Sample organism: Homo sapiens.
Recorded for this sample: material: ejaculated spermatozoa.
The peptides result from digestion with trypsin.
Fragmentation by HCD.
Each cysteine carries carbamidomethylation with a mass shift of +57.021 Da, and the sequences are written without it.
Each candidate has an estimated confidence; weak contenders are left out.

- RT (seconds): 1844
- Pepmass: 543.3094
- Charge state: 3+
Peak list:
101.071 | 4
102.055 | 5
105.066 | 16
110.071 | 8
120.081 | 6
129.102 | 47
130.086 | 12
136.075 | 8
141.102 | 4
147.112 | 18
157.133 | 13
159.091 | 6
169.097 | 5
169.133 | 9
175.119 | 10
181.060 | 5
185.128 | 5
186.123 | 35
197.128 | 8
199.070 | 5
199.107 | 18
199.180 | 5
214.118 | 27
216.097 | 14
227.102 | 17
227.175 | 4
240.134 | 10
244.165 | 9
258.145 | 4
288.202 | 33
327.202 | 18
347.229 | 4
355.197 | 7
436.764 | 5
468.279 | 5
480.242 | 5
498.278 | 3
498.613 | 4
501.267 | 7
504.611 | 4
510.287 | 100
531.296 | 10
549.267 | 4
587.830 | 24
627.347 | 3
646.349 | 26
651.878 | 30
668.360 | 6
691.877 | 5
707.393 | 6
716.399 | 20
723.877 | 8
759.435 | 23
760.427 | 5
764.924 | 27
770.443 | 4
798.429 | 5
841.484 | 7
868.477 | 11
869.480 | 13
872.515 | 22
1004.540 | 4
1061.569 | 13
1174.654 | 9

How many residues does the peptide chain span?
14 residues in total.

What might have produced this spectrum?
VPEKLGYALRPQEK
Match confidence: confident
Runners-up: n/a

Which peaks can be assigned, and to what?
510.287  y13+++
129.102  y1-H2O
651.878  y11++
764.924  y13++
587.830  y10++
716.399  y12++
147.112  y1
1061.569  y9
130.086  y1-NH3
1174.654  y10
169.133  a2
197.128  b2
136.075  imm Y
355.197  internal PEK
501.267  y4
841.484  y7
707.393  y12-H2O++
102.055  imm E
468.279  internal PEKL
770.443  y6
258.145  y2-H2O
1004.540  y8
101.071  imm Q